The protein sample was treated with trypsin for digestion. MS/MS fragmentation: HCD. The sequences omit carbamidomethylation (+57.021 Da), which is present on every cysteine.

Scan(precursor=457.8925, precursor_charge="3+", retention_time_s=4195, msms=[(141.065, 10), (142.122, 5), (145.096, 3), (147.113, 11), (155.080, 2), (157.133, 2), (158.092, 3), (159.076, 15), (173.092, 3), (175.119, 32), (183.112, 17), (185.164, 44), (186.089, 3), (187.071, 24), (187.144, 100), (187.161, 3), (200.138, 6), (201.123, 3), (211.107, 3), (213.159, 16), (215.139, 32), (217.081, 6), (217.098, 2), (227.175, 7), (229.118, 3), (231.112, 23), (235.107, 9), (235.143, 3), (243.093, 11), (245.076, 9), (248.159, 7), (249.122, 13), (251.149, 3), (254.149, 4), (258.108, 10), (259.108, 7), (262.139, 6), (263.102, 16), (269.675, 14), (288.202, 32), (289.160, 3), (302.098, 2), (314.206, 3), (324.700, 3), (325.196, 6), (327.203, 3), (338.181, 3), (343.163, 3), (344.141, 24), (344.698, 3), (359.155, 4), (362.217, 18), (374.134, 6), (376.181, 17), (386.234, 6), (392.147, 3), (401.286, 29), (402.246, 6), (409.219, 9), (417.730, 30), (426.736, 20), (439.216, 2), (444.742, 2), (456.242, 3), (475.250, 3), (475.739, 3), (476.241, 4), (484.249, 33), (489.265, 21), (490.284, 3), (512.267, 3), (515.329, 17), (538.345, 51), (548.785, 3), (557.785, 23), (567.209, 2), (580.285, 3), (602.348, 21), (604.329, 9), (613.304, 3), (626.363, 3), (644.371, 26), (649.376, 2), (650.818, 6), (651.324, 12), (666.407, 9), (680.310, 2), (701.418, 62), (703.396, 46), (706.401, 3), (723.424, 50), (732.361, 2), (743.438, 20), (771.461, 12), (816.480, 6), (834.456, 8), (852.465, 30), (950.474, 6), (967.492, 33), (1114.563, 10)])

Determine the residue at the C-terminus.
R, arginine.

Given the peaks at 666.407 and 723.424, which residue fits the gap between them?
Observed 57.017, residue mass 57.021, matched to glycine (G).

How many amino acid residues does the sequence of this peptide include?
Peptide length = 12 residues.

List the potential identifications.
1. AGEFDEGQHILR (prob. 99%)

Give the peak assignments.
m/z 158.092: y1-NH3
m/z 175.119: y1
m/z 258.108: b3
m/z 269.675: y4++
m/z 288.202: y2
m/z 302.098: int(DEG)
m/z 325.196: y5-NH3++
m/z 362.217: y6++
m/z 374.134: int(EFD-H2O)
m/z 392.147: int(EFD)
m/z 401.286: y3
m/z 417.730: y7-H2O++
m/z 426.736: y7++
m/z 475.250: y8-H2O++
m/z 475.739: y8-NH3++
m/z 476.241: y8-NH3++ M+1
m/z 484.249: y8++
m/z 538.345: y4
m/z 548.785: y9-H2O++
m/z 557.785: y9++
m/z 613.304: y10-H2O++
m/z 649.376: y5-NH3
m/z 650.818: y11++
m/z 666.407: y5
m/z 706.401: y6-NH3
m/z 723.424: y6
m/z 834.456: y7-H2O
m/z 852.465: y7
m/z 950.474: y8-NH3
m/z 967.492: y8
m/z 1114.563: y9
Probable co-eluting peptide: TIVIINDK (2+), giving y1 147.113, b2 215.139, y2 262.139, b3 314.206, y3 376.181, y4 489.265, y5 602.348, y6 701.418